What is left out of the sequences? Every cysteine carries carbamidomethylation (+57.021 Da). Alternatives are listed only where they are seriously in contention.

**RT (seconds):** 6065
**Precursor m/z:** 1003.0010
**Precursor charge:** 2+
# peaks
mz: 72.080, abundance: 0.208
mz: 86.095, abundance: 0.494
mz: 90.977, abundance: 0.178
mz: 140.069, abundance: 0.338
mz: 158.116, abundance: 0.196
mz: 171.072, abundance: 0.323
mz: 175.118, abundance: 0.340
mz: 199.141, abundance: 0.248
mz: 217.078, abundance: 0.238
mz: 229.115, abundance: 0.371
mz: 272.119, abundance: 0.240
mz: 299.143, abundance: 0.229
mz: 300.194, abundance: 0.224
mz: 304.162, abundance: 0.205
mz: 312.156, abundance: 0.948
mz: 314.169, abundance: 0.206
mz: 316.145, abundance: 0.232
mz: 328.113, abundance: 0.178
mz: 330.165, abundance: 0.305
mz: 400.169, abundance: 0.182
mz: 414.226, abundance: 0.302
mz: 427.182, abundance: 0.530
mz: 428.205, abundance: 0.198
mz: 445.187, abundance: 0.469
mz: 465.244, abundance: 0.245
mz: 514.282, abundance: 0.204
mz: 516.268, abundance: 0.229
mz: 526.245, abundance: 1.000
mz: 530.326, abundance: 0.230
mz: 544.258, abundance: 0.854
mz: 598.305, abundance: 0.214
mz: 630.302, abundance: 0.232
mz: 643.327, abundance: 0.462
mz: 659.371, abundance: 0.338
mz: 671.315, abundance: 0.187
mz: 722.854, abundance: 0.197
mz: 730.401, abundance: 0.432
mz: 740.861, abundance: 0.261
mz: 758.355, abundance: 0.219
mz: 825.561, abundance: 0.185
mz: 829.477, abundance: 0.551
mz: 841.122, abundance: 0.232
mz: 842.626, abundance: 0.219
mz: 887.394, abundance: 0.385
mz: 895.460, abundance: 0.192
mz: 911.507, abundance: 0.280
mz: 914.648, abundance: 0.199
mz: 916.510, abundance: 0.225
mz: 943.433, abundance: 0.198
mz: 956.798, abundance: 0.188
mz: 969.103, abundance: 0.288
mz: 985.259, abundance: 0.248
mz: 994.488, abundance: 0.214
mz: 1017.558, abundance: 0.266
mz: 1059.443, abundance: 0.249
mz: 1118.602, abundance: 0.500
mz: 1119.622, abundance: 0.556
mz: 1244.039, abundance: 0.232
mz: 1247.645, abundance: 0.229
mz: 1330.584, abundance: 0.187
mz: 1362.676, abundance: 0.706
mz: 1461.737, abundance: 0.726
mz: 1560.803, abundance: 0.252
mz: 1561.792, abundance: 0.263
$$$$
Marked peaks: {"Imm-V": 72.080, "Imm-L/I": 86.095, "y(1)": 175.118, "VV internal": 199.141, "b(2)": 217.078, "y(2)": 304.162, "b(3)-H2O": 312.156, "DVV internal": 314.169, "b(3)": 330.165, "b(4)-H2O": 427.182, "b(4)": 445.187, "b(5)-H2O": 526.245, "y(4)": 530.326, "b(5)": 544.258, "b(6)": 643.327, "y(5)": 659.371, "y(13)-NH3^2": 722.854, "y(6)": 730.401, "b(7)": 758.355, "y(7)": 829.477, "b(8)": 887.394, "y(8)": 916.510, "parent-NH3^2": 994.488, "y(9)": 1017.558, "y(10)": 1118.602, "y(11)": 1247.645, "y(12)": 1362.676, "y(13)": 1461.737, "y(14)": 1560.803}
Proposed peptide: ESLDVVDETTSVAELLER
Confidence: secure, 99%
Modified residues: none
Chemical formula: C84H141N21O35
Calculated mass: 2003.9899 Da
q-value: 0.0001
Observed mass: 2003.987 Da
Residues whose order the peaks leave open: E1-S2

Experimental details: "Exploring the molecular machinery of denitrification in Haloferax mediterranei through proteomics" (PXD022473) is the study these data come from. Taxonomy: Haloferax mediterranei ATCC 33500. Conditions of this sample: strain: R-4 (ATCC 33500); material: membrane fraction (detergent micelles); genotype: wild type; treatment: anaerobic with 50 mM nitrate (denitrifying); time: 6 days anaerobic incubation; medium: 20% salt water with 0.5% yeast extract; extract: Triton X-100 solubilised membrane proteins; method: reversed-phase peptide LC, positive ESI QTOF, Auto MS/MS. The peptides result from digestion with trypsin. For these spectra the fragmentation method was CID.